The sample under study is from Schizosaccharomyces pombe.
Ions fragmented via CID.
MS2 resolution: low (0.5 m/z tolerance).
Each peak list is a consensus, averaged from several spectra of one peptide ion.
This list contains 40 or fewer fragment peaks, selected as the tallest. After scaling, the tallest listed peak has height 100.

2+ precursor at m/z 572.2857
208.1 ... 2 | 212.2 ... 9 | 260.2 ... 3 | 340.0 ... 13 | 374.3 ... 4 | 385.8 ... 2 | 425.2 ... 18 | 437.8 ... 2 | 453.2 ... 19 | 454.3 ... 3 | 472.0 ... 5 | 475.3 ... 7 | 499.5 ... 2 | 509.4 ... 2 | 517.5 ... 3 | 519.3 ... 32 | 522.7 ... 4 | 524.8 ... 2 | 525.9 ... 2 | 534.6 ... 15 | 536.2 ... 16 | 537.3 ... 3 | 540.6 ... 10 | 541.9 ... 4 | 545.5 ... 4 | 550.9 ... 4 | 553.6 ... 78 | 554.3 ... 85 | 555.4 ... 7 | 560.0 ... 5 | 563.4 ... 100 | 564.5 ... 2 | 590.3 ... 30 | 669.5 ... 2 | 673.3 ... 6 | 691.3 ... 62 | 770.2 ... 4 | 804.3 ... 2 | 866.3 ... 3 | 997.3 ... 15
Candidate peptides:
1) Q(pyro)NNLTDTNLK: 0.99
Modifications: cyclisation to pyroglutamate on Q1; Bonds covered: 7 of 9; Stretches of unproven order: Q1-N3
Ions assigned: 260.2 = y2 | 374.3 = y3 | 475.3 = y4 | 590.3 = y5 | 691.3 = y6 | 804.3 = y7 | 340.0 = b3 | 453.2 = b4 | 554.3 = b5 | 669.5 = b6 | 770.2 = b7 | 997.3 = b9 | 673.3 = y6-H2O | 208.1 = b2-H2O | 536.2 = b5-H2O | 866.3 = b8-H2O | 425.2 = a4 | 563.4 = precursor-H2O^2 | 454.3 = b4 13C | 555.4 = b5 13C